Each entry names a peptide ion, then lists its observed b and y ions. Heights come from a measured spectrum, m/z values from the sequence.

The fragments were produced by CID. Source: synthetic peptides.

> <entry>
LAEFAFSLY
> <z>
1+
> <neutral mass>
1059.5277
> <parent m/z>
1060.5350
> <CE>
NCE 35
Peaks
461.24	200 = b4
529.27	300 = y4
532.28	900 = b5
600.30	400 = y5
679.34	2500 = b6
747.37	800 = y6
766.38	2500 = b7
876.41	300 = y7
879.46	10000 = b8
//

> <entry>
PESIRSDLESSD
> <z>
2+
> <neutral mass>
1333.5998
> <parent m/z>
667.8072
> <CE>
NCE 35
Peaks
221.08	975 = y2
227.10	732 = b2
308.11	1708 = y3
314.13	366 = b3
335.68	244 = b6(2+)
393.19	732 = b7(2+)
427.22	488 = b4
437.15	1219 = y4
449.74	1097 = b8(2+)
511.24	610 = y9(2+)
514.26	4390 = b9(2+)
550.24	1830 = y5
554.76	1219 = y10(2+)
557.77	6221 = b10(2+)
583.32	4878 = b5
601.29	10000 = b11(2+)
619.28	3660 = y11(2+)
785.38	2927 = b7
898.46	3779 = b8
908.40	1097 = y8
1021.48	488 = y9
1027.51	6953 = b9
1108.51	2439 = y10
1114.54	1586 = b10
1237.55	854 = y11
//

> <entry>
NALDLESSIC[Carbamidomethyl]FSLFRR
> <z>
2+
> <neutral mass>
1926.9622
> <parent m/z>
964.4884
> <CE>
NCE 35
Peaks
331.22	100 = y2
414.20	200 = b4
527.28	100 = b5
549.80	100 = y8(2+)
591.37	200 = y4
593.31	300 = y9(2+)
636.83	2700 = y10(2+)
656.33	200 = b6
678.40	200 = y5
701.35	300 = y11(2+)
743.36	100 = b7
757.89	10000 = y12(2+)
815.41	800 = y13(2+)
825.47	200 = y6
830.39	700 = b8
871.95	500 = y14(2+)
877.43	300 = b15(2+)
907.47	700 = y15(2+)
943.47	600 = b9
985.50	100 = y7
1098.59	200 = y8
1103.50	200 = b10
1185.62	200 = y9
1272.65	300 = y10
1753.86	600 = b15
//

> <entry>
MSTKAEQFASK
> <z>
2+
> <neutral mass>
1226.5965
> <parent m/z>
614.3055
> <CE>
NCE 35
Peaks
219.08	303 = b2
234.14	1212 = y2
305.18	707 = y3
320.13	202 = b3
448.22	606 = b4
452.25	1515 = y4
454.75	1313 = y8(2+)
505.27	4546 = y9(2+)
519.26	1313 = b5
541.25	303 = b10(2+)
548.79	3232 = y10(2+)
580.31	1818 = y5
648.30	1111 = b6
709.35	3635 = y6
776.36	909 = b7
780.39	10000 = y7
908.48	1919 = y8
923.43	606 = b8
994.47	1616 = b9
1009.53	1212 = y9
1081.50	1111 = b10
1096.56	909 = y10
//

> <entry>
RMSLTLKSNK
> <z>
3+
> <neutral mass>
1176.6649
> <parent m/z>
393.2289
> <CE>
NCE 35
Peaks
147.11	1786 = y1
238.65	1071 = y4(2+)
288.15	1071 = b2
295.16	4644 = b5(2+)
345.71	3215 = y6(2+)
348.19	7144 = y3
375.18	7144 = b3
459.27	2856 = b8(2+)
476.28	6069 = y4
488.26	7500 = b4
511.29	714 = y9(2+)
516.29	5713 = b9(2+)
589.31	10000 = b5
690.41	1071 = y6
702.40	4644 = b6
//

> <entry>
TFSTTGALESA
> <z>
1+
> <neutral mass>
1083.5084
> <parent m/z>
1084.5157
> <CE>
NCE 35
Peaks
419.21	145 = y4
490.25	290 = y5
538.25	290 = b5
547.27	1160 = y6
595.27	290 = b6
648.32	6230 = y7
666.31	1884 = b7
749.37	1594 = y8
779.39	3914 = b8
836.40	4204 = y9
908.44	10000 = b9
995.47	9712 = b10
//

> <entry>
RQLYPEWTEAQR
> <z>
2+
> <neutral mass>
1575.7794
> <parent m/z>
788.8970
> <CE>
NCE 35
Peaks
285.17	800 = b2
303.18	400 = y2
374.21	8301 = y3
394.21	100 = b6(2+)
395.70	200 = y6(2+)
398.25	1500 = b3
487.25	200 = b7(2+)
503.26	900 = y4
508.74	300 = y8(2+)
537.77	400 = b8(2+)
561.31	9102 = b4
590.28	200 = y9(2+)
602.29	600 = b9(2+)
604.30	1300 = y5
637.81	200 = b10(2+)
658.37	1899 = b5
701.84	600 = b11(2+)
710.85	200 = y11(2+)
790.38	200 = y6
919.43	600 = y7
973.49	3501 = b7
1016.48	9702 = y8
1074.54	2000 = b8
1179.54	3701 = y9
1203.58	10000 = b9
1274.62	2800 = b10
1292.63	3899 = y10
1402.68	5298 = b11
1420.69	6401 = y11
//

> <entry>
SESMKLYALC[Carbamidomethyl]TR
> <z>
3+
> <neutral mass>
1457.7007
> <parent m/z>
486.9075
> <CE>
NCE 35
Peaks
175.12	100 = y1
217.08	1100 = b2
275.14	600 = y4(2+)
276.17	200 = y2
304.11	300 = b3
310.66	400 = y5(2+)
392.19	200 = y6(2+)
420.20	300 = b7(2+)
435.15	200 = b4
436.20	1899 = y3
448.74	1700 = y7(2+)
455.72	400 = b8(2+)
512.26	400 = b9(2+)
512.78	400 = y8(2+)
549.28	1100 = y4
563.25	100 = b5
578.30	500 = y9(2+)
592.28	200 = b10(2+)
620.32	700 = y5
621.82	10000 = y10(2+)
642.80	100 = b11(2+)
676.33	200 = b6
686.34	100 = y11(2+)
839.40	200 = b7
910.43	400 = b8
//

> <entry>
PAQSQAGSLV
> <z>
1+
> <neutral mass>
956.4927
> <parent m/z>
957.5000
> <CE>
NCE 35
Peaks
297.16	2034 = b3
384.19	847 = b4
446.26	339 = y5
512.25	3560 = b5
574.32	678 = y6
583.28	3899 = b6
640.30	1694 = b7
661.35	847 = y7
727.34	3220 = b8
789.41	1017 = y8
840.42	10000 = b9
//

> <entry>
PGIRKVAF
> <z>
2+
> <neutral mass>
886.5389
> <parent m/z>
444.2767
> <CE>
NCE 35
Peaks
155.08	200 = b2
166.09	1600 = y1
237.12	1200 = y2
276.68	100 = b5(2+)
326.22	1300 = b6(2+)
361.74	10000 = b7(2+)
367.24	100 = y6(2+)
395.75	900 = y7(2+)
424.27	2300 = b4
464.29	200 = y4
552.36	800 = b5
620.39	300 = y5
651.43	2300 = b6
722.47	1000 = b7
733.47	300 = y6
790.49	600 = y7
//

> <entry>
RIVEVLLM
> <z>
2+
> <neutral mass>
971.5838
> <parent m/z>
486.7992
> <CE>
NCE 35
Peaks
150.06	1200 = y1
263.14	2000 = y2
270.19	1000 = b2
355.73	900 = b6(2+)
369.26	200 = b3
376.23	700 = y3
412.27	10000 = b7(2+)
475.29	400 = y4
498.30	100 = b4
597.37	900 = b5
604.34	200 = y5
703.41	600 = y6
710.46	3301 = b6
823.54	5098 = b7
//

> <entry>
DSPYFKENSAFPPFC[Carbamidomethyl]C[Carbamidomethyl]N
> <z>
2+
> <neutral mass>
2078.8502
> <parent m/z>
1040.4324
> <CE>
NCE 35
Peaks
453.12	200 = y3
610.25	100 = b5
697.24	300 = y5
794.30	10000 = y6
809.34	200 = y13(2+)
867.39	200 = b7
939.40	800 = y15(2+)
941.36	1400 = y7
974.41	300 = b16(2+)
981.43	300 = b8
982.92	400 = y16(2+)
1012.40	400 = y8
1068.46	200 = b9
1099.43	200 = y9
1139.50	800 = b10
1213.48	100 = y10
1286.57	5898 = b11
1342.52	200 = y11
1383.62	100 = b12
1470.61	200 = y12
1627.74	200 = b14
//

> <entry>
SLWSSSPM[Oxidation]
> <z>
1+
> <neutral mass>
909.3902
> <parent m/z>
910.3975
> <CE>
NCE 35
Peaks
263.11	6445 = y2
350.14	3999 = y3
387.20	444 = b3
437.17	1111 = y4
474.23	1666 = b4
524.20	2666 = y5
561.27	444 = b5
648.30	10000 = b6
710.28	7554 = y6
745.35	667 = b7
//